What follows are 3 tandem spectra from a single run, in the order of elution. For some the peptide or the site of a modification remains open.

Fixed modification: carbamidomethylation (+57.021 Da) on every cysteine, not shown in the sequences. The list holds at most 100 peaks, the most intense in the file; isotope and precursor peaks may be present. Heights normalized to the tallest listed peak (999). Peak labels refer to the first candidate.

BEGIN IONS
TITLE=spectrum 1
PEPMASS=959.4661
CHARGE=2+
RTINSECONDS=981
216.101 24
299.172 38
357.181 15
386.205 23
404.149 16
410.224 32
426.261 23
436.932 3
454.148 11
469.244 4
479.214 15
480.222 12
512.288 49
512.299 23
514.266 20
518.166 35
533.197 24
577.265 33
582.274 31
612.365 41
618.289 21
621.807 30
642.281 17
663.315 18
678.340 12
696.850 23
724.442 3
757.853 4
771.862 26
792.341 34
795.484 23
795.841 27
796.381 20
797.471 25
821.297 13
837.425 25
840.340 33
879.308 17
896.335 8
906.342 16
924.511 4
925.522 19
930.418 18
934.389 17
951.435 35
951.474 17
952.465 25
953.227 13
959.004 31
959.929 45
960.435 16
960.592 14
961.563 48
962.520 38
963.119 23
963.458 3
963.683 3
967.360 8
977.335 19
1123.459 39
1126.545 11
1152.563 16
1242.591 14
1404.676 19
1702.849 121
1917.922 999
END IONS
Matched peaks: 512.299 is y4; 724.442 is y6; 795.484 is y7; 1404.676 is y12; 1702.849 is y15; 216.101 is b2; 386.205 is b4; 514.266 is b5; 792.341 is b7; 1123.459 is b10
Best hit: SQLGQYDSDEAIVSHLR
Match confidence: likely

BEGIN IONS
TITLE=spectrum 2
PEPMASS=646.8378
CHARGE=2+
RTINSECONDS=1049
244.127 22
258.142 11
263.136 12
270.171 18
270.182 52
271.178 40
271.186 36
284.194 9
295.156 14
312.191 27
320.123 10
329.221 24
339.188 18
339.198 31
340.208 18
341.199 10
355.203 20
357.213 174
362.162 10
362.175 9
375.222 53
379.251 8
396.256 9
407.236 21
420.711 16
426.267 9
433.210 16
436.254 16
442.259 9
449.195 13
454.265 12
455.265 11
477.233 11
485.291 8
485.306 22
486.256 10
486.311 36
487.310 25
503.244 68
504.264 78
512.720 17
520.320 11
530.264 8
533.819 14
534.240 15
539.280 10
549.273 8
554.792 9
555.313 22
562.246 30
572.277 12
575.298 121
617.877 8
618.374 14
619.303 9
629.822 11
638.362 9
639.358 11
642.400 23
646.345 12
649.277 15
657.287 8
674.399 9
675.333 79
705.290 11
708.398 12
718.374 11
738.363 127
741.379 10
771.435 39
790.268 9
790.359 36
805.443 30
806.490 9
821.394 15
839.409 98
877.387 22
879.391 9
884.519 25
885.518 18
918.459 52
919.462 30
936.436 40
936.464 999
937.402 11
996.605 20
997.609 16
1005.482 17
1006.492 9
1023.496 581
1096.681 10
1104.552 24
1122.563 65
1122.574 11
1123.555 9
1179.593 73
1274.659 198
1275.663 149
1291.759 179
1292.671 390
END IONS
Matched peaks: 375.222 is y3; 504.264 is y4; 575.298 is y5; 738.363 is y6; 839.409 is y7; 936.464 is y8; 1023.496 is y9; 1122.563 is y10; 1179.593 is y11; 270.182 is b3; 357.213 is b4; 454.265 is b5; 555.313 is b6; 718.374 is b7; 918.459 is b9; 244.127 is y2-H2O; 486.256 is y4-H2O; 821.394 is y7-H2O; 1005.482 is y9-H2O; 503.244 is y9-H2O++; 1104.552 is y10-H2O; 339.198 is b4-H2O; 436.254 is b5-H2O; 426.267 is a5; 1292.671 is p; 433.210 is PTYA internal; 477.233 is YAEL internal; 562.246 is PTYAE internal; 675.333 is PTYAEL internal; 919.462 is b9 13C; 1006.492 is y9-H2O 13C
Best hit: LGVSPTYAELDK
Match confidence: near certain

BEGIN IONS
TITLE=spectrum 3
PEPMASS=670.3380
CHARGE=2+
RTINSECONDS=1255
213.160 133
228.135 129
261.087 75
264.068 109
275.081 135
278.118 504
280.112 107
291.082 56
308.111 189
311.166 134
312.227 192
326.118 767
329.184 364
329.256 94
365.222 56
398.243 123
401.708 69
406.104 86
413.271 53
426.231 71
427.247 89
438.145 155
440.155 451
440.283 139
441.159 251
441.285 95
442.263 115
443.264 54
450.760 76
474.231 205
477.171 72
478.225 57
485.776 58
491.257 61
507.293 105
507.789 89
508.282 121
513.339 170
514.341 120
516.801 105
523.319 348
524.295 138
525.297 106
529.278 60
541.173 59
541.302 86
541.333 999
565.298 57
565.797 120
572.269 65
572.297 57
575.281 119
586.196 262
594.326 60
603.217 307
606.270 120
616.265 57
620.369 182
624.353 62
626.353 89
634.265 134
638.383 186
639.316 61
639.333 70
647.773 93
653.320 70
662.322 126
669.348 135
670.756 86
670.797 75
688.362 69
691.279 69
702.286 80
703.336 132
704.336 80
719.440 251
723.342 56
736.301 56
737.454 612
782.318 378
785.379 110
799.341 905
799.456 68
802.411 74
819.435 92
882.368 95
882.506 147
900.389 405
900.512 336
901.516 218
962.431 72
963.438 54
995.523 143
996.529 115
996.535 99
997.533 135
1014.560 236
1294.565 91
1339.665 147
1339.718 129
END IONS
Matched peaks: 326.118 is y2; 440.155 is y3; 603.217 is y4; 702.286 is y5; 799.341 is y6; 900.389 is y7; 213.160 is b2; 312.227 is b3; 440.283 is b4; 541.333 is b5; 638.383 is b6; 737.454 is b7; 900.512 is b8; 1014.560 is b9; 586.196 is y4-NH3; 782.318 is y6-NH3; 882.368 is y7-H2O; 523.319 is b5-H2O; 620.369 is b6-H2O; 719.440 is b7-H2O; 882.506 is b8-H2O; 997.533 is b9-NH3; 513.339 is a5; 1339.665 is p; 228.135 is VQ internal; 275.081 is NC internal; 426.231 is VQTP internal; 438.145 is YNC internal; 442.263 is LVQT internal; 474.231 is PVYN internal; 634.265 is PVYNC internal; 441.159 is y3 13C; 443.264 is LVQT internal 13C; 514.341 is a5 13C; 901.516 is b8 13C
Best hit: VLVQTPVYNCF
Match confidence: near certain

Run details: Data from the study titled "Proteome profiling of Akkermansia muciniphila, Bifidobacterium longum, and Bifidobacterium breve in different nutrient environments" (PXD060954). Source species: Akkermansia muciniphila ATCC BAA-835. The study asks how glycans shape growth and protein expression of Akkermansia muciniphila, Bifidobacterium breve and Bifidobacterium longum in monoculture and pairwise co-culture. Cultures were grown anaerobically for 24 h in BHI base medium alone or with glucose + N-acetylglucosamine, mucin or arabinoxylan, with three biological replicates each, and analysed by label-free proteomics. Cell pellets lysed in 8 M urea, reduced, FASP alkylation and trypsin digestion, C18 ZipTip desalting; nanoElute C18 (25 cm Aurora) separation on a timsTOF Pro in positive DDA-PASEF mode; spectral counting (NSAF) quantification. Experimental condition: strain: ATCC BAA-835; treatment: monoculture; medium: BHI base medium; material: cell pellet; time: 24 h. For digestion, trypsin was used. The mass spectrometer used for acquisition was timsTOF Pro.